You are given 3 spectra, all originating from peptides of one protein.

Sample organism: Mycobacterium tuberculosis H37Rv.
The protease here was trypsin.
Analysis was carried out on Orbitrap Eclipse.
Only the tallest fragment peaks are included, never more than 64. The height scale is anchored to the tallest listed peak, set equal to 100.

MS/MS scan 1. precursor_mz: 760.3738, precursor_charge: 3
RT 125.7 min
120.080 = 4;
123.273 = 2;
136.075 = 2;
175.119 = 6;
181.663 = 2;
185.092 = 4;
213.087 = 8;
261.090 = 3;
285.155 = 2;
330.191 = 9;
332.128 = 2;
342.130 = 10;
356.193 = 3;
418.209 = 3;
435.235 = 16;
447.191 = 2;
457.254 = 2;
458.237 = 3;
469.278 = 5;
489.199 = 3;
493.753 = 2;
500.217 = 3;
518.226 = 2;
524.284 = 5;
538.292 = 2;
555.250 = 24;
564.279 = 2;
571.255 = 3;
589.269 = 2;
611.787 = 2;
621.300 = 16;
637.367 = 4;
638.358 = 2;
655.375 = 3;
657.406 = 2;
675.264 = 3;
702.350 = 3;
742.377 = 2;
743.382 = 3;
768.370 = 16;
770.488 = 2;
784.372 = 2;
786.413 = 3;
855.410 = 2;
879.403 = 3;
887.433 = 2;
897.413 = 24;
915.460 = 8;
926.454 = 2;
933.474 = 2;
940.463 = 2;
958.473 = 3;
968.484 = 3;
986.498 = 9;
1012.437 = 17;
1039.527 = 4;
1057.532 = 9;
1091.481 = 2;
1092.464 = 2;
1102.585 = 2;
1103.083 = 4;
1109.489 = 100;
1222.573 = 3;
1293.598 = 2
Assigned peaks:
y1 175.119
y3 435.235
y4 564.279
y5 621.300
y6 768.370
y7 897.413
y8 1012.437
y9 1109.489
y9^2+ 555.250
y10 1222.573
y10^2+ 611.787
y11 1293.598
b3 285.155
b4 356.193
b5 469.278
b7 655.375
b8 786.413
b9 915.460
b10 986.498
b11 1057.532
y3-NH3 418.209
y7-H2O 879.403
y9-H2O 1091.481
y9-NH3 1092.464
b6-H2O 538.292
b7-H2O 637.367
b7-NH3 638.358
b10-H2O 968.484
b11-H2O 1039.527
int PD-CO 185.092
int PD 213.087
int ME 261.090
int MEA 332.128
int PDE 342.130
int SVME 447.191
int PDEF 489.199
int PDEFGE 675.264
F immonium 120.080
Y immonium 136.075
Candidate peptides:
- VGQALSVMEAAIPDEFGEPYR (confidence 99%)

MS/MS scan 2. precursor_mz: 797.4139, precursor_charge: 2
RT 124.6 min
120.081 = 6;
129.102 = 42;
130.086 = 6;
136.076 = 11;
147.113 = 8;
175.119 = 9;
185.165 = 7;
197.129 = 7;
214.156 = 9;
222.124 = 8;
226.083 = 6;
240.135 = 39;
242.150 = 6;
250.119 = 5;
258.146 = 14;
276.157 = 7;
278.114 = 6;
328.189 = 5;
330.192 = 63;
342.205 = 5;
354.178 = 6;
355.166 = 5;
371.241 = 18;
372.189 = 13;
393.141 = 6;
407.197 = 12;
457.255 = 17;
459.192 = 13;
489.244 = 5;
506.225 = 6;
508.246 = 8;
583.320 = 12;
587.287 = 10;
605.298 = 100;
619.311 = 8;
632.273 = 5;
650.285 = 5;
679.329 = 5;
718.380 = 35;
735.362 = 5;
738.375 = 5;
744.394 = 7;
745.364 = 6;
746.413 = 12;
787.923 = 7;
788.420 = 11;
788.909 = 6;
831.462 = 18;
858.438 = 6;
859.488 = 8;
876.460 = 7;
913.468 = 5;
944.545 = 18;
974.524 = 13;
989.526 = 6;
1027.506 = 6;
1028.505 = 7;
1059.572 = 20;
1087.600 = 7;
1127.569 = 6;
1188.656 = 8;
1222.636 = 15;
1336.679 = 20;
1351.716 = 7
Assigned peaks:
y1 147.113
y2 276.157
y3 407.197
y4 508.246
y5 605.298
y6 718.380
y7 831.462
y8 944.545
y9 1059.572
y10 1222.636
y11 1336.679
b2 258.146
b3 372.189
b5 650.285
b7 876.460
b8 989.526
y1-H2O 129.102
y1-NH3 130.086
y5-H2O 587.287
b2-H2O 240.135
b3-H2O 354.178
b3-NH3 355.166
b5-H2O 632.273
b6-H2O 745.364
b7-H2O 858.438
prec-H2O^2+ 788.420
prec-NH3^2+ 788.909
int NY-CO 250.119
int NY 278.114
int DLL 342.205
int NYD 393.141
int PTME 459.192
int NYDL 506.225
Y immonium 136.076
Candidate peptides:
- EKNYDLLLPTMEK (confidence 99%)
Looks chimeric with: QLYTLDLGSLVAGSR, charge 2, m/z 796.94; its peaks: y1 175.119, b2 242.150, y8 746.413, y10 974.524, y12 1188.656, y13 1351.716

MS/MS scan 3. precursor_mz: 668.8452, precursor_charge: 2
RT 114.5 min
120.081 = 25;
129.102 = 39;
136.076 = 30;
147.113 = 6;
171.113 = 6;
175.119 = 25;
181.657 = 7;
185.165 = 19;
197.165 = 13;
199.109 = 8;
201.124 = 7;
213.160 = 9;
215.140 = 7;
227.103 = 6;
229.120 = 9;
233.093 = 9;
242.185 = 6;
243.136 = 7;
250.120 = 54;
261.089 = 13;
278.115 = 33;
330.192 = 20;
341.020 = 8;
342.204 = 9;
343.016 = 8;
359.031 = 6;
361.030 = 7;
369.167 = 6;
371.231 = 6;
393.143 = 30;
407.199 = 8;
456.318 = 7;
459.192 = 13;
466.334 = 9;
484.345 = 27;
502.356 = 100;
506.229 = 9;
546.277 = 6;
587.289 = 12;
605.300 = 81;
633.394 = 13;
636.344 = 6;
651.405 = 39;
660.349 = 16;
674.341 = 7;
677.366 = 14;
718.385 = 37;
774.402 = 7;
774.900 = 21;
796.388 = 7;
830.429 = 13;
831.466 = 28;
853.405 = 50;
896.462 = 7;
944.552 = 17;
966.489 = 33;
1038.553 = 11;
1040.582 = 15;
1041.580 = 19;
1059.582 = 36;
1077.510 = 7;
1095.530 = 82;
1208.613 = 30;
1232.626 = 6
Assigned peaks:
y1 147.113
y3 407.199
y5 605.300
y6 718.385
y7 831.466
y8 944.552
y9 1059.582
b2 278.115
b3 393.143
b4 506.229
y1-H2O 129.102
y5-H2O 587.289
y9-H2O 1041.580
b2-NH3 261.089
a2 250.120
int DLL 342.204
int PTME 459.192
Y immonium 136.076
Candidate peptides:
- NYDLLLPTMEK (confidence 99%)

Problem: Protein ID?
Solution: Probable conserved ATP-binding protein ABC transporter (Rv3197, O53343).

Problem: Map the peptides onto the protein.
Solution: VGQALSVMEAAIPDEFGEPYR (73-93), EKNYDLLLPTMEK (328-340), NYDLLLPTMEK (330-340).

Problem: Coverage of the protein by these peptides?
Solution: Together they cover 34 out of 447 residues (8%).